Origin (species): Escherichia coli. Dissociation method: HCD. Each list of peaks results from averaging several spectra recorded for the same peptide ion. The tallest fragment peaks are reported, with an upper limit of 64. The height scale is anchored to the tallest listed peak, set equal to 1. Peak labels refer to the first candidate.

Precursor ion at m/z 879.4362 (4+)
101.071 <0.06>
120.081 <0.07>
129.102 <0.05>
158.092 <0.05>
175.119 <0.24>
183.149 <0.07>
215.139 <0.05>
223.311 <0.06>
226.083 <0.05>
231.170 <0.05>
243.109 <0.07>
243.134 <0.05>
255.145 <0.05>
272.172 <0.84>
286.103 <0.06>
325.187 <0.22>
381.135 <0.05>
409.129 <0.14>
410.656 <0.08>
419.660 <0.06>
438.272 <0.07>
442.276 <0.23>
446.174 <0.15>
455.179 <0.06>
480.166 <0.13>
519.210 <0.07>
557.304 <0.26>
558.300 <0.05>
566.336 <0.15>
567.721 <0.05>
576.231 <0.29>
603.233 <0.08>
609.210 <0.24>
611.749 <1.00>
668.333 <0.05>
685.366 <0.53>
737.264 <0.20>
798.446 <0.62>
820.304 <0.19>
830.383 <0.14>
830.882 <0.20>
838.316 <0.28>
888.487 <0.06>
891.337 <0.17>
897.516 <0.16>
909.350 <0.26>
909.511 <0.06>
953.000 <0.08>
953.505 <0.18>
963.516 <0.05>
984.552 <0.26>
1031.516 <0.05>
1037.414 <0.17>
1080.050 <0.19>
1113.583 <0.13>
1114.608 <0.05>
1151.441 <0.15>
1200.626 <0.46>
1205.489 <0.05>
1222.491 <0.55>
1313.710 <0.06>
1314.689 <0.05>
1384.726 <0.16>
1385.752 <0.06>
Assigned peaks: 611.749: b11++; 272.172: y2; 798.446: y7; 1222.491: b11; 685.366: y6; 1200.626: y11; 576.231: b10++; 838.316: b7; 984.552: y9; 909.350: b8; 557.304: y5; 175.119: y1; 609.210: b5; 442.276: y4; 325.187: internal-PLN; 737.264: b6; 830.882: b15++ 13C; 820.304: b7-H2O; 1037.414: b9; 891.337: b8-H2O; 1384.726: y13; 897.516: y8; 446.174: b8-H2O++; 1151.441: b10; 566.336: internal-PLNLQ; 830.383: b15++; 409.129: b3; 480.166: b4; 1113.583: y10; 410.656: b7-H2O++; 603.233: b11-NH3++; 243.109: internal-QN; 519.210: b9++; 438.272: internal-PLNL; 1313.710: y12; 455.179: b8++; 101.071: Imm-Q; 1385.752: y13 13C; 419.660: b7++; 558.300: y5 13C; 243.134: internal-LE; 255.145: y2-NH3; 567.721: b10-NH3++; 668.333: y6-NH3; 381.135: a3; 215.139: internal-TL; 158.092: y1-NH3
Leading candidate: C(pyrocam)QHAEQTAQNAPLNLQTLEAISESVLQDVAPR (confidence 0.99)
Modifications: cyclised carbamidomethylation on C1
Theoretical neutral mass: 3513.7158 Da
Bonds covered: 22 of 31
Source protein: Putative xanthine dehydrogenase FAD-binding subunit XdhB (xdhB, Q46800)
Organism: Escherichia coli
Residues whose order the peaks leave open: C1-H3, P12-L15, Q16-E19, V29-A30